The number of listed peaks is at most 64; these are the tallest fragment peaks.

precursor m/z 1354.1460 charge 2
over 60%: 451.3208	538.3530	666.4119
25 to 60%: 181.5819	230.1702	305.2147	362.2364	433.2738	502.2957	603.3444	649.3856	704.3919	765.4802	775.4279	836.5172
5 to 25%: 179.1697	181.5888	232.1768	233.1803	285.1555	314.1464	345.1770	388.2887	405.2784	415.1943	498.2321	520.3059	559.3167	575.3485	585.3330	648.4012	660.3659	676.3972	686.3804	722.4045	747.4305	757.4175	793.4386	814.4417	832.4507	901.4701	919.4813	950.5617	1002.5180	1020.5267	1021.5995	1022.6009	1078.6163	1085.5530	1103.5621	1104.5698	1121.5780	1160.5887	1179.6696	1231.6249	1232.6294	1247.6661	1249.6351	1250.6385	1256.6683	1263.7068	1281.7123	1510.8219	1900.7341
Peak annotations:
mz,ion
285.16,int NAV
305.21,cleaved tag
314.15,int GANA
362.24,b1
405.28,a2
433.27,b2
451.32,y1
502.30,b3-H2O
520.31,b3
538.35,y2
603.34,b4-H2O
648.40,y3-H2O
649.39,y3-NH3
666.41,y3
704.39,b5-H2O
722.40,b5
765.48,y4
775.43,b6-H2O
793.44,b6
832.45,b7-H2O
836.52,y5
919.48,b8-H3PO4
950.56,y6
1020.53,b9-H3PO4
1021.60,y7
1022.60,y7 13C
1078.62,y8
1121.58,b10-H3PO4
1179.67,y9
1249.64,b12-H3PO4
1250.64,b12-H3PO4 13C
Putative peptide: (tmtpro)-GASTTAGS(ph)TTGAT(ph)TGANAVQSK(tmtpro) - 60%; else (tmtpro)-GASTTAGST(ph)TGAT(ph)TGANAVQSK(tmtpro) - 15%; else (tmtpro)-GASTTAGSTT(ph)GAT(ph)TGANAVQSK(tmtpro) - 10%
Same sequence; the site is what is uncertain.

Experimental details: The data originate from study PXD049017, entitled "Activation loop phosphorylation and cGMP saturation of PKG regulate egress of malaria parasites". Species of origin: Plasmodium falciparum 3D7. Experimental condition: strain: 3D7; material: schizonts; treatment: compound 2 for 2 h then washout for 15 min; extract: phosphopeptides (SMOAC TiO2 and Fe-NTA), high pH reversed-phase fraction; tmt mix: PKG-GFP control, pkg T695A and pkg T695E lines (rapamycin treated), 3 biological x 2 technical replicates; fraction: 4. Digest: trypsin. Spectra were recorded on Orbitrap Eclipse using HCD fragmentation.